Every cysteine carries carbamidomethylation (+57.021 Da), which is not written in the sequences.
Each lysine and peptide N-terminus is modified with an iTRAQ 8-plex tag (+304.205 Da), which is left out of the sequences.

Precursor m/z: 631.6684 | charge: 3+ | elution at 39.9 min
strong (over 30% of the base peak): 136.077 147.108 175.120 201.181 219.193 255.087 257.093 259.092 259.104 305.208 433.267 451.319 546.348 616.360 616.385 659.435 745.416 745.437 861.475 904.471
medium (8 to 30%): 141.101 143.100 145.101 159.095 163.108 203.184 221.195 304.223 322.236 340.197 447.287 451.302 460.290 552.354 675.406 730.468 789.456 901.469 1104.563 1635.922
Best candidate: QILAMQDSITALER
Confidence in the match: almost certain
Mods: only the fixed ones
Error: -26.9 ppm
Backbone bonds with an ion: 7 of 13
Source protein: Delta(3,5)-Delta(2,4)-dienoyl-CoA isomerase (Ahy_A09g041696, A0A445BDI0)
Residues: 93-106
Organism: Arachis hypogaea
Identified fragments: 175.120 (y1), 789.456 (y7), 904.471 (y8), 433.267 (b1), 546.348 (b2), 659.435 (b3), 730.468 (b4), 305.208 (cleaved tag)

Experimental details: This sample is of Arachis hypogaea origin. Recorded for this sample: run type: fraction series; material: shell; extract: high-pH reversed-phase peptide fraction; itraq channels: mixed treatment conditions. Digestion: trypsin. Analysis was carried out on TripleTOF 5600.